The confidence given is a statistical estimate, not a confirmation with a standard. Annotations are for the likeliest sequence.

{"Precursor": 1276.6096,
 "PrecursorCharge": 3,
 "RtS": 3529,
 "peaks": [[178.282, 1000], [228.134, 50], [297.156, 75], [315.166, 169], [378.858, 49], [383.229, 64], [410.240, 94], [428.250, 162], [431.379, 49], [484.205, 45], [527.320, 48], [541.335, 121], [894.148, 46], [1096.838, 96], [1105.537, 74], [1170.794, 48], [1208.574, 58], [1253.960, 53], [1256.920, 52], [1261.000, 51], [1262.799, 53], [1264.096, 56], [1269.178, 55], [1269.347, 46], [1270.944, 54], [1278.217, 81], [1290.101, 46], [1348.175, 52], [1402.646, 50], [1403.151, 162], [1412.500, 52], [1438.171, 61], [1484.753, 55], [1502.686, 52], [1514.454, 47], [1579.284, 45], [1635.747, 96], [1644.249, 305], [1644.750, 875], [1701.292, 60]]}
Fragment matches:
228.13 → b2
297.16 → b3-18
315.17 → b3
410.24 → b4-18
428.25 → b4
484.21 → internal PADEA
541.34 → b5
1105.54 → y10
1270.94 → parent-17^3
1402.65 → y24^2
1403.15 → y24^2 M+1
1438.17 → y25^2
1502.69 → y26^2
1635.75 → y29-17^2
1644.25 → y29^2
1644.75 → y29^2 M+1
Plausible peptides:
- LNSLLPADEAPEYTEGYEGFYHLLSIQGDVEETK | tentative
Precursor neutral mass: 3826.807 Da

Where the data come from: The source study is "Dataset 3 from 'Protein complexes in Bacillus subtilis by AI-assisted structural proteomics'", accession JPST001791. The sample was sourced from Bacillus subtilis subsp. subtilis str. 168. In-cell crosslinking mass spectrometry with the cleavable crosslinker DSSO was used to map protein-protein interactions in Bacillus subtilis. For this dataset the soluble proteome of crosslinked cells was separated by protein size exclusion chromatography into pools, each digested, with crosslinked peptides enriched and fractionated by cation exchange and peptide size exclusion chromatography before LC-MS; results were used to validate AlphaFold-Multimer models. Sample conditions: strain: 168; material: cells, soluble proteome; treatment: in-cell crosslinking with DSSO; extract: crosslinked peptides enriched by cation exchange and size exclusion chromatography. Protease for the digest: trypsin. MS/MS acquired on Orbitrap Fusion Lumos.